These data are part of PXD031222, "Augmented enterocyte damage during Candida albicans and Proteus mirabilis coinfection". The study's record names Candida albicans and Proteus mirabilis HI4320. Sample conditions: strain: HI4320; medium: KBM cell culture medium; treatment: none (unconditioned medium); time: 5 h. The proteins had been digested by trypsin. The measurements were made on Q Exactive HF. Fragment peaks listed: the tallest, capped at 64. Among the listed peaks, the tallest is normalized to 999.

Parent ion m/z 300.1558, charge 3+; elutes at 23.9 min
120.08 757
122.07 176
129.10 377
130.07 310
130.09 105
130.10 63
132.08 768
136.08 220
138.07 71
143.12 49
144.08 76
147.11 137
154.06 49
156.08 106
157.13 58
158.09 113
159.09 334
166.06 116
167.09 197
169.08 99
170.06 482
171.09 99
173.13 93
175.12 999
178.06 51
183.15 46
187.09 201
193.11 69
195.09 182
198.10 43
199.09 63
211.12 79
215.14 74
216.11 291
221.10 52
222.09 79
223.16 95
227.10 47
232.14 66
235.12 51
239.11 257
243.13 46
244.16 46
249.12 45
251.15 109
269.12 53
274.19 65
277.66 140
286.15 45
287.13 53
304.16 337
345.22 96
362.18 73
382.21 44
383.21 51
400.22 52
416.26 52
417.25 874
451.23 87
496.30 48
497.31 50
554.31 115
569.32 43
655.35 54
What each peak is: y1 +R (175.12); y2 +E (304.16); y3 +L (417.25); y4 +H (554.31); y4^2 (277.66); y5 +T (655.35); y1-17 (158.09); y2-18 (286.15); y2-17 (287.13); y3-17 (400.22); a2 (216.11); immonium W (159.09)
Candidates:
* GWTHLER (confidence 99%)
Modifications: none
Precursor mass error: -0.1 ppm
Intensity explained: 33%
Bond coverage: 5 of 6
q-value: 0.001
Species: Proteus mirabilis